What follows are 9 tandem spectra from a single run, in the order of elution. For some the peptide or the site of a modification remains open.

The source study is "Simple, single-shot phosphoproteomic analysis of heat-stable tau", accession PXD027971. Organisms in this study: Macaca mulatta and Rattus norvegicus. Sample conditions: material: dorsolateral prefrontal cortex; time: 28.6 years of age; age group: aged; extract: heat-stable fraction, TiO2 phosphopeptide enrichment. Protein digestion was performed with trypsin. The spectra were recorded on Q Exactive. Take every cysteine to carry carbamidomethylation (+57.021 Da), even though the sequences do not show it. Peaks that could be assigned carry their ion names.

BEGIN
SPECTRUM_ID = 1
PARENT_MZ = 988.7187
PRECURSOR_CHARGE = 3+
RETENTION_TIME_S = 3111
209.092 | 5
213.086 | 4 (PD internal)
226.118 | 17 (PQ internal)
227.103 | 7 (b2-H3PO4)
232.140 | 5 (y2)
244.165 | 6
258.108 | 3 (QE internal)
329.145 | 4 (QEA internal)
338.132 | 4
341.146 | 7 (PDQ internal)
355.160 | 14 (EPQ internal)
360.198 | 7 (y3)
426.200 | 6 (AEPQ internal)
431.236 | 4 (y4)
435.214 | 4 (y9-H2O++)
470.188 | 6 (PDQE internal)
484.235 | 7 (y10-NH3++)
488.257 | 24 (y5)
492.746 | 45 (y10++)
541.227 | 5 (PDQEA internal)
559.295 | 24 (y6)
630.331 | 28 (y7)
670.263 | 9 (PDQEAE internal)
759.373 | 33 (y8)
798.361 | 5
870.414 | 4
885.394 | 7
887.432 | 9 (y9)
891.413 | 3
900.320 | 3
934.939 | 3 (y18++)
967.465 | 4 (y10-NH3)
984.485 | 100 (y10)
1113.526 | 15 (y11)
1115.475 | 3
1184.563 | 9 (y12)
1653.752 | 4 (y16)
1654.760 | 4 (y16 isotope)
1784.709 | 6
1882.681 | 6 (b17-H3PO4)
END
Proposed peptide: (+42.01)-T(+79.97)TES(+79.97)GSDSESKPDQEAEPQEAAGAQGR
Confidence: 15%
Other candidates: (+42.01)-T(+79.97)TESGSDS(+79.97)ESKPDQEAEPQEAAGAQGR (prob. 10%); (+42.01)-T(+79.97)TESGS(+79.97)DSESKPDQEAEPQEAAGAQGR (prob. 10%); (+42.01)-TT(+79.97)ES(+79.97)GSDSESKPDQEAEPQEAAGAQGR (prob. 10%)
The site of the modification is ambiguous.
Observed mass: 2963.134 Da

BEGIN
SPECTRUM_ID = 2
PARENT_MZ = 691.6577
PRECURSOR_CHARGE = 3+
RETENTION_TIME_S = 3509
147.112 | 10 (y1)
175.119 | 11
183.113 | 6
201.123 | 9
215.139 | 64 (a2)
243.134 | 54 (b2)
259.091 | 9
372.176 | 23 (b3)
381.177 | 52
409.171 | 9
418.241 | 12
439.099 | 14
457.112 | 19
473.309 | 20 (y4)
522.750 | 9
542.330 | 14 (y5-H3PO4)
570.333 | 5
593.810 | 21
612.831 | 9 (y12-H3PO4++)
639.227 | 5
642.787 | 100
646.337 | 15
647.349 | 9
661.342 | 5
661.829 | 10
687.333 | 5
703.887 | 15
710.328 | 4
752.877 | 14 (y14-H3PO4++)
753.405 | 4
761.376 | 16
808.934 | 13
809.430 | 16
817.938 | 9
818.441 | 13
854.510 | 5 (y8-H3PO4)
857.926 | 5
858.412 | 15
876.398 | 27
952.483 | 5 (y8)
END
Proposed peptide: IEEVLS(+79.97)PEGSPSKS(+79.97)PTKK
Confidence: 85%
Error: +1.6 ppm
Observed mass: 2071.951 Da
Stretches of unproven order: I1-E2, V4-S10, P11-S14, P15-K17

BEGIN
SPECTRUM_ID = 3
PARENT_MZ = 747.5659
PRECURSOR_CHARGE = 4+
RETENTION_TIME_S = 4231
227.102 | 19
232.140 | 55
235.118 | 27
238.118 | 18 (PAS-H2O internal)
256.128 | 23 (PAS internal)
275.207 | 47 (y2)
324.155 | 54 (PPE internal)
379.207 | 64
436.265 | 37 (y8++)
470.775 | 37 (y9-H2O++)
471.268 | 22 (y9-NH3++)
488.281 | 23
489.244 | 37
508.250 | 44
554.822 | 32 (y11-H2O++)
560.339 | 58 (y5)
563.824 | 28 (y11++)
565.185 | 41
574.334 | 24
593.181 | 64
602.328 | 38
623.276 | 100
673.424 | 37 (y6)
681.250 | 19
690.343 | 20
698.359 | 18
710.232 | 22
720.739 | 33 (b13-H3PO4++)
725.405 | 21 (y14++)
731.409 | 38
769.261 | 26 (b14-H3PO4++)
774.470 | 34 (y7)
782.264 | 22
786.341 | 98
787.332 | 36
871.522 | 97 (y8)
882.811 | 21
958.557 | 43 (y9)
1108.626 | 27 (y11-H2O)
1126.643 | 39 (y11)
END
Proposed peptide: AEPHS(+79.97)EDDSHDAS(+79.97)PPEPASPTIGLDKK
Confidence: 45%
Other candidates: AEPHSEDDS(+79.97)HDAS(+79.97)PPEPASPTIGLDKK (prob. 35%); AEPHS(+79.97)EDDS(+79.97)HDASPPEPASPTIGLDKK (prob. 10%)
The site of the modification is ambiguous.
Observed mass: 2986.234 Da

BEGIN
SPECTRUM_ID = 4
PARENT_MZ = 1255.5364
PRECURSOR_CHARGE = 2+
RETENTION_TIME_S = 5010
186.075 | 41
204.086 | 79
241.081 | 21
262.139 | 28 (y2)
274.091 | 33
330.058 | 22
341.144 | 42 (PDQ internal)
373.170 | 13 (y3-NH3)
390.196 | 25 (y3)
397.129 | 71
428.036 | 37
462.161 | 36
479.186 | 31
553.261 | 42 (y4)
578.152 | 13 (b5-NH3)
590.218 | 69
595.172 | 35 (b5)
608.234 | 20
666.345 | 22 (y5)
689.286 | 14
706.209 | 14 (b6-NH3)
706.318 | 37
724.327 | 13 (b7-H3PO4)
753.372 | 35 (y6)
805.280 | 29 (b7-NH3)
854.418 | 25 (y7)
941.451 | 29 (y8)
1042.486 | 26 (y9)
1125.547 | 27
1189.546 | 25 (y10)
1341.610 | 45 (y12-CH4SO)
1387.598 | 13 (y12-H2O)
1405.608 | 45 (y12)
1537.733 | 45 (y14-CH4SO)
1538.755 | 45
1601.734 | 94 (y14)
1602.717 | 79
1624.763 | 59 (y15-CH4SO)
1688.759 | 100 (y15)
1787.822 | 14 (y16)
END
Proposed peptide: QSS(+79.97)PDQVSPVSEM(+15.99)TSTSLYQDK
Confidence: 80%
Other candidates: QS(+79.97)SPDQVSPVSEM(+15.99)TSTSLYQDK (prob. 20%)
The site of the modification is ambiguous.
Observed mass: 2509.058 Da

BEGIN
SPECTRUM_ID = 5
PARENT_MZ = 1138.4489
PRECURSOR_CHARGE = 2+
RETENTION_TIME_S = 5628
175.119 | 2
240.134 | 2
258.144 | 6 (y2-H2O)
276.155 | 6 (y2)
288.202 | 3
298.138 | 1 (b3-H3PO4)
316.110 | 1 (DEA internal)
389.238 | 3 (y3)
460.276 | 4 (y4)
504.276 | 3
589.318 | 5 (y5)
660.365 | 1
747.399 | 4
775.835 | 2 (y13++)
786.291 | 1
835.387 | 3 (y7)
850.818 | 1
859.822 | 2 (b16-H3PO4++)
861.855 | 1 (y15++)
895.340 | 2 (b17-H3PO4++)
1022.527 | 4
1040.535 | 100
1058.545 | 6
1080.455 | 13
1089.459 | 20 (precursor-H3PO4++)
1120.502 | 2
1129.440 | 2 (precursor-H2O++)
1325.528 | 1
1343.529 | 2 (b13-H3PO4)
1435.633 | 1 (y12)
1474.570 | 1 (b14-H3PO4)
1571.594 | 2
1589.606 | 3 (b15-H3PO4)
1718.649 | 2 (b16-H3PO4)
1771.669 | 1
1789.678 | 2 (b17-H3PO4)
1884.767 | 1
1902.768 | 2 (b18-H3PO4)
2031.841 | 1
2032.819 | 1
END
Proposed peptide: ES(+79.97)VASGDDRAEEDMDEALEK
Confidence: 35%
Other candidates: ESVAS(+79.97)GDDRAEEDMDEALEK (prob. 30%); ESVAS(+79.97)GDDRAEEDMDEAIEK (prob. 30%)
Observed mass: 2274.883 Da

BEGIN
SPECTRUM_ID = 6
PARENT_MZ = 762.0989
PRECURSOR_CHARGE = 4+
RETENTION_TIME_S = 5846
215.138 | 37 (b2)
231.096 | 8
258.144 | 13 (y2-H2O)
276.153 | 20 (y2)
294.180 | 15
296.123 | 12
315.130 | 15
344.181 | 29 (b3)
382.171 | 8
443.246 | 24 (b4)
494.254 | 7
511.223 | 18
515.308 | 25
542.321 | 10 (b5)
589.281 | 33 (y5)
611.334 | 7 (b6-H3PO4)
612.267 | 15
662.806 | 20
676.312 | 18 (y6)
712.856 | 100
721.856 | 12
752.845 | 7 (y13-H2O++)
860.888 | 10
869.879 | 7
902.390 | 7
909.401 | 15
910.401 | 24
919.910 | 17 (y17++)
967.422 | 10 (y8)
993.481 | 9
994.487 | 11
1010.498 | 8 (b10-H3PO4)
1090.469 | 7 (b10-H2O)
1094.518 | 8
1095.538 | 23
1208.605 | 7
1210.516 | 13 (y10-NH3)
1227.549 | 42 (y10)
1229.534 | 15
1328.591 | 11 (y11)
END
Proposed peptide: TLEVVS(+79.97)PSQSVTGSAGHTPYYQSPTDEK
Confidence: 70%
Other candidates: TLEVVSPS(+79.97)QSVTGSAGHTPYYQSPTDEK (prob. 15%); TLEVVSPSQS(+79.97)VTGSAGHTPYYQSPTDEK (prob. 5%)
The site of the modification is ambiguous.
Observed mass: 3044.366 Da

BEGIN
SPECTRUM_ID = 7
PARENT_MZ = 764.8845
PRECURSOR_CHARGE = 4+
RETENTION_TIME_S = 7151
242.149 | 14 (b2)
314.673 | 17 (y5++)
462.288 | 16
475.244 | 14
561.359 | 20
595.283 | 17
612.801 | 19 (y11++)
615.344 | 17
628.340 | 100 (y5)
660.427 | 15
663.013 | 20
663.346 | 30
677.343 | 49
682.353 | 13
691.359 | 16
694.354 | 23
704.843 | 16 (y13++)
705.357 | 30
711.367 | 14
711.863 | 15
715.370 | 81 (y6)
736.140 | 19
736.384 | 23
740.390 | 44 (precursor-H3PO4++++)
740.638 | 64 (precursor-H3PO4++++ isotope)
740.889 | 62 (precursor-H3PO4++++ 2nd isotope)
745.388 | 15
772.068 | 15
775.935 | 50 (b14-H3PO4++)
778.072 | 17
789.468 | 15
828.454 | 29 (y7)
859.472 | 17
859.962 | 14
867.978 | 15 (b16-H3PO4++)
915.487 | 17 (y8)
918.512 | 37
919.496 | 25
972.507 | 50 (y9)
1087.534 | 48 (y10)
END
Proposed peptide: LQGLHRQPGLRQPS(+79.97)PSHDGSLSPLQDR
Confidence: 90%
Error: -0.4 ppm
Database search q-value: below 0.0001
Observed mass: 3055.509 Da
Stretches of unproven order: L1-Q2, G3-S14, P15-S16, P23-R27

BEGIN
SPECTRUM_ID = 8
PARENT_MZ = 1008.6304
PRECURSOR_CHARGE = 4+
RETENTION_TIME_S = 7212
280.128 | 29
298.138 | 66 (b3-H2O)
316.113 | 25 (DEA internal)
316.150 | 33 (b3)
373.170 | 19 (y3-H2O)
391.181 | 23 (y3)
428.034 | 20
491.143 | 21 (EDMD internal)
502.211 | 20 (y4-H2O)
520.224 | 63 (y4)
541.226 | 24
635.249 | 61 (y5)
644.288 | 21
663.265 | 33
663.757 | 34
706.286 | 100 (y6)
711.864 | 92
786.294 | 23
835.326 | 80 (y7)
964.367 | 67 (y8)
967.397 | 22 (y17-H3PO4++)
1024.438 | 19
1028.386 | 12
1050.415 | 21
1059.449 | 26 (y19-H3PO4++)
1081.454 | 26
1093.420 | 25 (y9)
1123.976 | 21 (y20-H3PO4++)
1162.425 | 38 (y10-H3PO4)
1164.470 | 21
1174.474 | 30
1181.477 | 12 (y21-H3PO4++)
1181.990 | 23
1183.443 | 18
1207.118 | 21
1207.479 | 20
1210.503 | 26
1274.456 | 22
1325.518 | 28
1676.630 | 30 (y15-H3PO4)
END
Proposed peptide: ESVAS(+79.97)GDDRAEEDMDEAIEKGEAEQS(+79.97)EEEADEEDK
Confidence: 70%
Other candidates: ES(+79.97)VASGDDRAEEDMDEAIEKGEAEQS(+79.97)EEEADEEDK (prob. 20%)
The site of the modification is ambiguous.
Observed mass: 4030.492 Da

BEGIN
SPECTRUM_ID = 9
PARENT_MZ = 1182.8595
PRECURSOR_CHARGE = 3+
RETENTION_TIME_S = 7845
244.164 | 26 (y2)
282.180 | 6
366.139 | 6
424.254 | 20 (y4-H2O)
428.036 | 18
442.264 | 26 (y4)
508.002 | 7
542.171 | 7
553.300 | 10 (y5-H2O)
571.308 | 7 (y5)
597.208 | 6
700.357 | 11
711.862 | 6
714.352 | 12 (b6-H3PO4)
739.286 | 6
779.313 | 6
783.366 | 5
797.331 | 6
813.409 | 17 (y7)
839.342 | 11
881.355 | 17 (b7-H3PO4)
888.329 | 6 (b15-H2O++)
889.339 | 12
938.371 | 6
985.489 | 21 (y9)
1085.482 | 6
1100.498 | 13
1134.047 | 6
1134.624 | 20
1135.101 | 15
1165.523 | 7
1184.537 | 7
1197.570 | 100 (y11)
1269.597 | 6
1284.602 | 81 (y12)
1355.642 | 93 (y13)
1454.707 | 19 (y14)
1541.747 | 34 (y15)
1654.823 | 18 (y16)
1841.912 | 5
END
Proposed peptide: YPDRS(+79.97)LS(+79.97)PDDAESLSVLSVASPDTANQEPTPK
Confidence: 70%
Other candidates: YPDRS(+79.97)LSPDDAES(+79.97)LSVLSVASPDTANQEPTPK (prob. 10%); YPDRS(+79.97)LSPDDAESLS(+79.97)VLSVASPDTANQEPTPK (prob. 5%)
The site of the modification is ambiguous.
Observed mass: 3545.557 Da